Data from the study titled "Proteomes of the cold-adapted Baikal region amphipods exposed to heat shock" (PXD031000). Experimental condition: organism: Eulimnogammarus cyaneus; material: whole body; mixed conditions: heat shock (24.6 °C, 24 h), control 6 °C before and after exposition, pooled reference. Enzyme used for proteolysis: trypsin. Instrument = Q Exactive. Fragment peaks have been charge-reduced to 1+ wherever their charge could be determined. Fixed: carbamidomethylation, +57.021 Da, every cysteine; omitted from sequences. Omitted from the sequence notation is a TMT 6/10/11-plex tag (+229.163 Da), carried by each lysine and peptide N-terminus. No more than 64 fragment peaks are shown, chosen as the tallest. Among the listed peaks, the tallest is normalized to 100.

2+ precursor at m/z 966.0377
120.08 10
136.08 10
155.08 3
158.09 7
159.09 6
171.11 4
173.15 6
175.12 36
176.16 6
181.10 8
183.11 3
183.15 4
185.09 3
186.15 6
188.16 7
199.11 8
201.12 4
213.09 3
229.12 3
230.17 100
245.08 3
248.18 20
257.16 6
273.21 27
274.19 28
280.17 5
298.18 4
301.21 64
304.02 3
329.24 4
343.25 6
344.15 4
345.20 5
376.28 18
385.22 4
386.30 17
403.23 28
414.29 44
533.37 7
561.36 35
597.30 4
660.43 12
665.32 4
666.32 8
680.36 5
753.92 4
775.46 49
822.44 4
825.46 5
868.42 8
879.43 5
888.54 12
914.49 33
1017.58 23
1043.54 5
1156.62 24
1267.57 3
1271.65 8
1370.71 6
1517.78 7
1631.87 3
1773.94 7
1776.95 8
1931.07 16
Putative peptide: AIFVDLEPSVIDEVR [probable, 90%]
Modified residues: only the fixed ones | Theoretical neutral mass: 1930.0614 Da | Mass error: -0.3 ppm | Share of listed intensity explained: 75% | Backbone bonds with an ion: 10 of 14 | Precursor neutral mass: 1930.061 Da | Residues whose order the peaks leave open: P8-D12
Matched peaks: 120.08 = imm F | 158.09 = y1-NH3+ | 175.12 = y1+ | 185.09 = internal PS | 201.12 = internal DL-CO | 229.12 = internal DL | 230.17 = intact tag | 245.08 = internal DE | 257.16 = y2-NH3+ | 273.21 = a1+ | 274.19 = y2+ | 301.21 = b1+ | 344.15 = internal DEV | 385.22 = y3-H2O+ | 386.30 = a2+ | 403.23 = y3+ | 414.29 = b2+ | 533.37 = a3+ | 561.36 = b3+ | 660.43 = b4+ | 775.46 = b5+ | 888.54 = b6+ | 914.49 = y8+ | 1017.58 = b7+ | 1043.54 = y9+ | 1156.62 = y10+ | 1271.65 = y11+ | 1370.71 = y12+ | 1517.78 = y13+ | 1931.07 = precursor+